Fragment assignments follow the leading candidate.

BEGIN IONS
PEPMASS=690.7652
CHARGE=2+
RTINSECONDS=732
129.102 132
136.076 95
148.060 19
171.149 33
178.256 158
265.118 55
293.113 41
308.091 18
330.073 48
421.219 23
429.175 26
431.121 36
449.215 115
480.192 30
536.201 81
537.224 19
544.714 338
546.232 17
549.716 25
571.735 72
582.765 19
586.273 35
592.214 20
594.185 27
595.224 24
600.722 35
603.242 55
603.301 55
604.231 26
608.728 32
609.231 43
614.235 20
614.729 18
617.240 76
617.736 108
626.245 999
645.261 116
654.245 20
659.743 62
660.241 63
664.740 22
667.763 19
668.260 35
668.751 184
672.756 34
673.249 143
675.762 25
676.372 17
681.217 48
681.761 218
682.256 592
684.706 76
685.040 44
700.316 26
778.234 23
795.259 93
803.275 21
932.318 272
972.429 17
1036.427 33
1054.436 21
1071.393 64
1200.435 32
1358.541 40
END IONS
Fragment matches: -
ID: unidentified

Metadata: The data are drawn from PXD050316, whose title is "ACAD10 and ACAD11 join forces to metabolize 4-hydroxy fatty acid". Sampled organism(s): Homo sapiens. The study examines how ACAD10 and ACAD11 metabolize 4-hydroxy fatty acids and how ACAD10 is internally cleaved during maturation. This dataset contains proteomic analysis of HA-tagged ACAD10 pulled down from HepG2 cells, used to map the internal cleavage site of ACAD10 by searching with trypsin or GluC (semi-specific) digestion settings. Conditions of this sample: material: cell lysate affinity pull-down; extract: anti-HA pull-down. For digestion, Glu-C was used. The fragmentation method was HCD, and the measurements were made on Orbitrap Fusion Lumos.